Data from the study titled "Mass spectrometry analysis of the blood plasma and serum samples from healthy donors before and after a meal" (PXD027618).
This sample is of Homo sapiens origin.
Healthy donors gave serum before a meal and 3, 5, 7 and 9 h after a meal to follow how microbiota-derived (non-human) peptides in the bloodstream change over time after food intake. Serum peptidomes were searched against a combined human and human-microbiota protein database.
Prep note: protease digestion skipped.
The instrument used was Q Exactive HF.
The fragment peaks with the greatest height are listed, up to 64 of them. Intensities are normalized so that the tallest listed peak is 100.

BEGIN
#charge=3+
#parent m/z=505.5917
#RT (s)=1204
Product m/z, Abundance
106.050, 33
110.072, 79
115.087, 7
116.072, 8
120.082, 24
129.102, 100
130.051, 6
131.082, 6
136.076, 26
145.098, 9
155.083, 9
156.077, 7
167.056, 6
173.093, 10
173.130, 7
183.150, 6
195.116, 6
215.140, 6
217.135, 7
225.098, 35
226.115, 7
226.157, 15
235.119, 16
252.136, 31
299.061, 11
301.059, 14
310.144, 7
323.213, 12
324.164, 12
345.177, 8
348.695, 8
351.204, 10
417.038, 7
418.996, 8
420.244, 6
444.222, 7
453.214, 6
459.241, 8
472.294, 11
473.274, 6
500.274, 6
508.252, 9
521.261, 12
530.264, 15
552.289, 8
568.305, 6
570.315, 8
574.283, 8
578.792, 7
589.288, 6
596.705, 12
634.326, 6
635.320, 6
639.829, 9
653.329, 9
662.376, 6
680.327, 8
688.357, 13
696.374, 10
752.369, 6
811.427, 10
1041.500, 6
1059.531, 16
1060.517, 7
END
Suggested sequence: SHVEVTPHTAPPGVS 0.99
Monoisotopic mass: 1513.7525 Da
Bond coverage: 8 of 14
Protein match: Lipopolysaccharide-responsive and beige-like anchor protein (LRBA, P50851)
Location: 1617-1631
What each peak is: 106.050: y1+, 110.072: imm. H, 225.098: b2+, 252.136: internal PPG, 324.164: b3+, 351.204: internal PPGV, 444.222: b8++, 453.214: b4+, 521.261: b10-H2O++, 530.264: b10++, 578.792: b11++, 635.320: b6-H2O+, 653.329: b6+, 1041.500: b10-H2O+, 1059.531: b10+